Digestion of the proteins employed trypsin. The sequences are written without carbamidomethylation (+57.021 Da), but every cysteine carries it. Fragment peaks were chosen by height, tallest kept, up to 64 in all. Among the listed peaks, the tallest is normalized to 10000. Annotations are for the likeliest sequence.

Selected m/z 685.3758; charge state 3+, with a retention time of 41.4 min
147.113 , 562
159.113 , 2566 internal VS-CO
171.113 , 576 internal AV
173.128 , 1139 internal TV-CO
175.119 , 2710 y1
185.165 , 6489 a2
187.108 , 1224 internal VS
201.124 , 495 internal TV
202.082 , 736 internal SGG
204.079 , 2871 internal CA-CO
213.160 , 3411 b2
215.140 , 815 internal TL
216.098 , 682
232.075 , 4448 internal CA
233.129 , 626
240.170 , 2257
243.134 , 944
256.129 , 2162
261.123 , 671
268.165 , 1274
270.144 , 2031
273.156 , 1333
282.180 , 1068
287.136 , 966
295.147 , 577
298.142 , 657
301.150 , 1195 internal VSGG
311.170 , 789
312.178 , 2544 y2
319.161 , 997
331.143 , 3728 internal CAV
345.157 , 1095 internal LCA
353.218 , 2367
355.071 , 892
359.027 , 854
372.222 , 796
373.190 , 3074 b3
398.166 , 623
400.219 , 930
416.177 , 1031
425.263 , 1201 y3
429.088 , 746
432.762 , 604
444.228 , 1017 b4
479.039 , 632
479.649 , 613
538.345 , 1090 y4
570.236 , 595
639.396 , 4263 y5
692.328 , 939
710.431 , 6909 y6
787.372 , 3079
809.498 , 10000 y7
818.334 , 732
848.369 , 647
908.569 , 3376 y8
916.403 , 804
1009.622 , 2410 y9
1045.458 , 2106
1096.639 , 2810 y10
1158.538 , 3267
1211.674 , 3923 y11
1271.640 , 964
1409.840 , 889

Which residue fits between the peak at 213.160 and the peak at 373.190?
Peak-to-peak difference 160.030; matches cysteine (C) with carbamidomethylation, residue mass 160.031.

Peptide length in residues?
It has 20 residues.

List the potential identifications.
VLCAVSGGVDSTVVATLLHR [0.99]

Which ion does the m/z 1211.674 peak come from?
That's y11 at m/z 1211.674, in other words the last 11 residues (DSTVVATLLHR), charge 1+.

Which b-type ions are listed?
b2, b3 and b4.